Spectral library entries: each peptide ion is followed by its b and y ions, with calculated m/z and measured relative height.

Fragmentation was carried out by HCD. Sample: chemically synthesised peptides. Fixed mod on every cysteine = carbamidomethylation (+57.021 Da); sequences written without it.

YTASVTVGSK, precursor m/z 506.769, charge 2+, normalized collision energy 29
147.11[8] [y_1]
234.14[22] [y_2]
265.12[278] [b_2]
291.17[109] [y_3]
336.16[5] [b_3]
390.23[87] [y_4]
423.19[18] [b_4]
491.28[175] [y_5]
590.35[114] [y_6]
677.38[339] [y_7]
748.42[1000] [y_8]
849.47[364] [y_9]

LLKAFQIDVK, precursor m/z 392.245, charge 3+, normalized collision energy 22
147.11[156] [y_1]
227.18[152] [b_2]
237.65[35] [y_4++]
246.18[841] [y_2]
287.19[17] [b_5++]
351.22[100] [b_6++]
355.27[13] [b_3]
361.21[157] [y_3]
375.21[15] [y_6++]
410.73[2] [y_7++]
426.31[29] [b_4]
465.28[79] [b_8++]
474.29[309] [y_4]
474.78[800] [y_8++]
531.32[1000] [y_9++]
573.38[39] [b_5]
602.35[57] [y_5]
701.43[93] [b_6]
749.42[47] [y_6]
814.52[4] [b_7]
820.46[190] [y_7]
929.55[10] [b_8]
948.55[4] [y_8]

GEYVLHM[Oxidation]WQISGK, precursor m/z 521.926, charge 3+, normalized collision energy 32
147.11[174] [y_1]
187.07[612] [b_2]
204.13[245] [y_2]
291.17[560] [y_3]
350.13[189] [b_3]
404.25[289] [y_4]
449.20[30] [b_4]
501.74[777] [y_8++]
532.31[97] [y_5]
558.29[828] [y_9++]
607.82[438] [y_10++]
689.35[1000] [y_11++]
699.35[20] [b_6]
718.39[236] [y_6]
846.38[53] [b_7]
865.42[284] [y_7]
1002.48[148] [y_8]
1115.57[100] [y_9]

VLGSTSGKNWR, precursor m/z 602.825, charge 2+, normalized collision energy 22
175.12[1] [y_1]
213.16[8] [b_2]
270.18[2] [b_3]
357.21[2] [b_4]
361.20[1] [y_2]
424.72[1] [y_7++]
458.26[1] [b_5]
468.24[5] [y_8++]
475.24[4] [y_3]
496.75[42] [y_9++]
553.29[19] [y_10++]
603.34[1000] [y_4]
660.36[4] [y_5]
730.41[1] [b_8]
747.39[7] [y_6]
844.45[2] [b_9]
848.44[5] [y_7]
935.47[1] [y_8]
992.49[21] [y_9]
1105.57[1] [y_10]

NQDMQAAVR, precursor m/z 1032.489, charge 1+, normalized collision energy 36
175.12[418] [y_1]
243.11[100] [b_2]
274.19[51] [y_2]
345.22[32] [y_3]
358.14[224] [b_3]
416.26[71] [y_4]
489.18[101] [b_4]
544.32[55] [y_5]
617.23[84] [b_5]
675.36[1000] [y_6]
688.27[118] [b_6]
759.31[58] [b_7]
790.39[83] [y_7]

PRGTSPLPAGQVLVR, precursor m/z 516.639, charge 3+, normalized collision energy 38
175.12[168] [y_1]
250.13[20] [b_5++]
254.16[49] [b_2]
274.19[50] [y_2]
298.66[446] [b_6++]
355.20[10] [b_7++]
387.27[108] [y_3]
403.73[29] [b_8++]
412.23[38] [b_4]
420.26[197] [y_8++]
486.34[132] [y_4]
499.26[646] [b_5]
581.32[6] [b_12++]
596.32[43] [b_6]
614.40[75] [y_5]
671.42[590] [y_6]
709.40[504] [b_7]
742.46[585] [y_7]
806.45[7] [b_8]
839.51[1000] [y_8]
877.49[10] [b_9]
934.51[7] [b_10]
952.59[15] [y_9]
1062.57[6] [b_11]

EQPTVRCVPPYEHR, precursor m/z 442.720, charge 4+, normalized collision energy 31
156.59[14] [y_2++]
175.12[264] [y_1]
258.11[84] [b_2]
312.18[317] [y_2]
351.17[146] [y_5++]
399.70[739] [y_6++]
441.22[221] [y_3]
504.26[116] [y_12+++]
534.27[21] [b_9++]
604.28[323] [y_4]
607.30[63] [y_9++]
656.83[80] [y_10++]
701.34[1000] [y_5]
707.36[202] [y_11++]
798.39[425] [y_6]

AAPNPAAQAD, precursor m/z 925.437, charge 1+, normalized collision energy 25
134.04[2] [y_1]
240.13[30] [b_3]
333.14[20] [y_3]
354.18[42] [b_4]
404.18[18] [y_4]
451.23[174] [b_5]
475.21[4] [y_5]
522.27[213] [b_6]
572.27[854] [y_6]
593.30[375] [b_7]
686.31[22] [y_7]
721.36[350] [b_8]
783.36[1000] [y_8]
792.40[315] [b_9]
854.40[21] [y_9]